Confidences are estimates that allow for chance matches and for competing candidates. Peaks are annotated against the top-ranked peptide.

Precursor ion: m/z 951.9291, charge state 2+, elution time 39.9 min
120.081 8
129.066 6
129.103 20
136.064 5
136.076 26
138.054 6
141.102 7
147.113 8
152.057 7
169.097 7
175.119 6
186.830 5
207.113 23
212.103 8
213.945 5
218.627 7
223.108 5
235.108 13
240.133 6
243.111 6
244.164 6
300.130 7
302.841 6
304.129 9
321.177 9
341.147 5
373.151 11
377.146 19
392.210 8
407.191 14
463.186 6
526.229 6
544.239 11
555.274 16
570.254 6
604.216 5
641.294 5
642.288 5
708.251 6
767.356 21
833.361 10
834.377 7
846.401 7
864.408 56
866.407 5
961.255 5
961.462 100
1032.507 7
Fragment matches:
120.081  immonium F
129.103  y1-H2O
136.076  immonium Y
141.102  int(AP-CO)
147.113  y1
169.097  int(AP)
207.113  a2
235.108  b2
243.111  int(NQ)
300.130  int(GNQ)
304.129  b3-H2O
321.177  y3
392.210  y4
407.191  int(PPPD)
544.239  int(PPDYA)
555.274  y5
570.254  int(PPPDY)
641.294  int(PPPDYA)
767.356  y7
846.401  y8-H2O
864.408  y8
961.462  y9
1032.507  y10
Candidate: SFSSYGNQAPPPDYASSK
Certainty: 99%
Formula: C84H119N21O30
Calculated monoisotopic mass: 1901.8432 Da
Precursor mass error: +0.2 ppm
Backbone bonds with an ion: 9 of 17
Residues whose order the peaks leave open: S1-F2, S3-Q8, P12-D13

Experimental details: Conditions of this sample: material: conidial surface peptides (trypsin shaving); medium: potato dextrose agar. The digesting enzyme was trypsin. The experiment used Q Exactive HF as its mass spectrometer.